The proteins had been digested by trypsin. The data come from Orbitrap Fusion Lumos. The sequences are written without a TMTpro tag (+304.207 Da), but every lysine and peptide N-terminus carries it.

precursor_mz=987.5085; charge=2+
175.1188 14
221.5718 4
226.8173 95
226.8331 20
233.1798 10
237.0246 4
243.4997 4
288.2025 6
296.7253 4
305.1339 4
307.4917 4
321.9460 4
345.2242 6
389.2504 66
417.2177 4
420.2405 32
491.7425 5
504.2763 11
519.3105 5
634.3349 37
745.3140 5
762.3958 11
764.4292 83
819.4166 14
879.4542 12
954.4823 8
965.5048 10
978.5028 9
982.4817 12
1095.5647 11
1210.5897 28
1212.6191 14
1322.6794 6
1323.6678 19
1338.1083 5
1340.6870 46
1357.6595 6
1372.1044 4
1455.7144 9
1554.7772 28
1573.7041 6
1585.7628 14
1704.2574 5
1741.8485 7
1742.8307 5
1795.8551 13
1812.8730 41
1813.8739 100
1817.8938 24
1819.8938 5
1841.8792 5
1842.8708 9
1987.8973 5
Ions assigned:
| m/z | ion |
|---|---|
| 175.1188 | y1 |
| 288.2025 | y2 |
| 389.2504 | y3 |
| 504.2763 | y4 |
| 764.4292 | y6 |
| 879.4542 | y7 |
| 1212.6191 | y10 |
| 1340.6870 | y11 |
| 1455.7144 | y12 |
| 1554.7772 | y13 |
| 420.2405 | b1 |
| 519.3105 | b2 |
| 634.3349 | b3 |
| 762.3958 | b4 |
| 819.4166 | b5 |
| 982.4817 | b6 |
| 1095.5647 | b7 |
| 1210.5897 | b8 |
| 1357.6595 | b9 |
| 1585.7628 | b11 |
| 1322.6794 | y11-H2O |
| 1323.6678 | y11-NH3 |
| 954.4823 | a6 |
| 978.5028 | parent-H2O^2 |
Best candidate: DVDQGYLDFLDTLR
Certainty: 0.99
Also possible: none found
Modified residues: only the fixed ones | Molecular formula: C82[13C]7H137N19[15N]2O29 | Theoretical neutral mass: 1973.0067 Da | Share of listed intensity explained: 55% | Observed mass: 1973.002 Da